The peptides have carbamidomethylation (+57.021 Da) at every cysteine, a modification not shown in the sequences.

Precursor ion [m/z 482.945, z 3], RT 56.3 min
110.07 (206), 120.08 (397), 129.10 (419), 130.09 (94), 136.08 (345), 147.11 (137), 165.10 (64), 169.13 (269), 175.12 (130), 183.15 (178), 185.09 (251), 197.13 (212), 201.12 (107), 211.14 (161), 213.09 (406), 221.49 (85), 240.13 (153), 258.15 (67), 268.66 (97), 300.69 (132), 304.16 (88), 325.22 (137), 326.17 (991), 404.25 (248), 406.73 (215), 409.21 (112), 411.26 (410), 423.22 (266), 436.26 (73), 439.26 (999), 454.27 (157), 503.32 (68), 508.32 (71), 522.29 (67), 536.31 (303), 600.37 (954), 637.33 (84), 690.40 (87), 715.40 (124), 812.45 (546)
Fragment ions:
* 147.11 = y1 +K
* 404.25 = y3 +KE
* 503.32 = y4 +V
* 600.37 = y5 +P
* 300.69 = y5++
* 715.40 = y6 +D
* 812.45 = y7 +P
* 406.73 = y7++
* 211.14 = b2 +PL
* 326.17 = b3 +D
* 439.26 = b4 +I
* 536.31 = b5 +P
* 129.10 = y1-H2O
* 130.09 = y1-NH3
* 258.15 = y2-H2O
* 183.15 = a2
* 411.26 = a4
* 508.32 = a5
* 169.13 = int(PV-CO)
* 185.09 = int(PD-CO)
* 197.13 = int(PV)
* 213.09 = int(PD)
* 325.22 = int(PVK)
* 409.21 = int(PVPD)
* 454.27 = int(PVKE)
Peptide: PLDIPVPDPVKEK, 0.99
Monoisotopic mass: 1445.8130 Da
Stretches of unproven order: P1-L2, K11-E12

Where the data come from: The biological source of the sample is Homo sapiens. MS/MS fragmentation: HCD.